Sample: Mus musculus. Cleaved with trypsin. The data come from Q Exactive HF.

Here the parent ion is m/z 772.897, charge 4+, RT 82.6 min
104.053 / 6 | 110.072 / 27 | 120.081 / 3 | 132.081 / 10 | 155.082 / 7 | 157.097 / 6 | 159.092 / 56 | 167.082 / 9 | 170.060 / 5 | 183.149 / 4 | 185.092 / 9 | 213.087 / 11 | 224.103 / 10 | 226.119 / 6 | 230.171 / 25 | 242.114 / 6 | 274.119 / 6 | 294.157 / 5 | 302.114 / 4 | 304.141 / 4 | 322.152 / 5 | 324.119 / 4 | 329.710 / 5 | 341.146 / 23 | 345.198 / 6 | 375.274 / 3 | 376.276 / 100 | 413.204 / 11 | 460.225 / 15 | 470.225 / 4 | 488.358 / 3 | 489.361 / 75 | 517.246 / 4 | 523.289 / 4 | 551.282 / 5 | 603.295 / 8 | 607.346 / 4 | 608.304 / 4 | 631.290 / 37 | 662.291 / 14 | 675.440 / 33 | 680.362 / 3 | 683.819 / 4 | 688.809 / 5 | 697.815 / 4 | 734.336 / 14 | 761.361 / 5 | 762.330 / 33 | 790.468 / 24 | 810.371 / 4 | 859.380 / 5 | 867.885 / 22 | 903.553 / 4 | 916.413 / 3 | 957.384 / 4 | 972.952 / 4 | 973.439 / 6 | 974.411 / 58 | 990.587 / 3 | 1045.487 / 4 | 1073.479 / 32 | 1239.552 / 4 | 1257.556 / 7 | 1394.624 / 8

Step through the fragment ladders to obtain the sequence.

In neutral form, the 4+ precursor at m/z 772.897 has a mass of 3087.559 Da.

With water plus a proton (19.018) as the starting point, the y ladder from the C-terminus reads:
y1 376.276: +357.258 = K(+229.16)
y2 489.361: +113.085 = L/I
y3 675.440: +186.079 = W
y4 790.468: +115.028 = D
y5 903.553: +113.085 = L/I
y6 990.587: +87.034 = S
Between the last y ion and the whole peptide (MH+): 2097.98 = a stretch that the mass alone does not identify

The b-ion series, read from the N-terminus, with a start of 1.007 (one proton):
b1 345.198: +344.191 = D with the terminal +229.16
b2 460.225: +115.027 = D
b3 517.246: +57.021 = G
b4 631.290: +114.044 = N
b5 762.330: +131.040 = M
b6 859.380: +97.050 = P
b7 974.411: +115.031 = D
b8 1073.479: +99.068 = V
b10 1257.556: +184.077 = a gap consistent with P + S
b11 1394.624: +137.068 = H

Between the cleavages of b 1394.624 and y 990.587, by the precursor mass: 704.36 = a stretch that the mass alone does not identify

What the steps support is [TMT6plex]-DDGNMPDV[184.077 Da]H[704.36 Da]SLDWLK[TMT6plex]; they leave the rest open. L = Leu or Ile.

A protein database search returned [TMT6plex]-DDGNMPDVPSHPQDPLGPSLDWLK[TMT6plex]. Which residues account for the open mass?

PS weighs 184.085, for the gap of 184.077.
PQDPLGP weighs 704.349, for the gap of 704.36.
Its calculated mass is 3087.538 Da, and the precursor gives 3087.559.

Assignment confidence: 99%
Annotated peaks:
104.053 imm. M
110.072 imm. H
155.082 GP internal
157.097 PS-28 internal
159.092 imm. W
167.082 PS-18 internal
185.092 PS internal
213.087 PD internal
224.103 GPS-18 internal
226.119 PQ internal
230.171 tag ion
242.114 GPS internal
274.119 DW-28 internal
302.114 DW internal
304.141 PSH-18 internal
322.152 PSH internal
329.710 y3-17^2+
341.146 PQD internal
345.198 b1
376.276 y1
413.204 PSLD internal
460.225 b2
489.361 y2
517.246 b3
551.282 PQDPL internal
603.295 a4
608.304 PQDPLG internal
631.290 b4
662.291 PSHPQD internal
675.440 y3
688.809 b11-18^2+
697.815 b11^2+
734.336 a5
762.330 b5
790.468 y4
810.371 b13^2+
859.380 b6
867.885 b14^2+
903.553 y5
916.413 b15^2+
957.384 b7-17
972.952 b16^2+
974.411 b7
990.587 y6
1045.487 a8
1073.479 b8
1239.552 b10-18
1257.556 b10
1394.624 b11